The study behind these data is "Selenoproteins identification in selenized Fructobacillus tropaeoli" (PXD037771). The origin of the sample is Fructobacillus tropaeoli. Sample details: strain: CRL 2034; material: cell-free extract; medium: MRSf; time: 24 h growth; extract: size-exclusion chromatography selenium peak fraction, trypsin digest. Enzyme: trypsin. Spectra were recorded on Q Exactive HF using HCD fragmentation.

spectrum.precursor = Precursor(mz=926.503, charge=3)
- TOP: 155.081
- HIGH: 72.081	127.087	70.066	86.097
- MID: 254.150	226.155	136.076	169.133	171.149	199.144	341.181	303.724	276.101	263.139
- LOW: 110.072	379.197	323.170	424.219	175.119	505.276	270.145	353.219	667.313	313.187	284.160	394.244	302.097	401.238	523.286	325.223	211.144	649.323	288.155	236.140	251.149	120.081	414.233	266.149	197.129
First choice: GPVSTVLIQQGTLHVGDPIVVGNTYGR
Reliability: possible, 60%
Precursor neutral mass: 2776.487 Da
Labelled peaks: 175.12 is y1; 667.31 is y6; 155.08 is b2; 254.15 is b3; 341.18 is b4; 236.14 is b3-H2O; 323.17 is b4-H2O; 424.22 is b5-H2O; 523.29 is b6-H2O; 127.09 is a2; 226.16 is a3; 313.19 is a4; 169.13 is int(PV-CO); 171.15 is int(VV-CO); 197.13 is int(PV); 199.14 is int(VV); 211.14 is int(PI); 251.15 is int(LH); 266.15 is int(PVS-H2O); 270.15 is int(VST-H2O); 284.16 is int(PVS); 288.16 is int(VST); 401.24 is int(STVL); 70.07 is immonium P; 72.08 is immonium V; 86.10 is immonium L/I; 110.07 is immonium H; 136.08 is immonium Y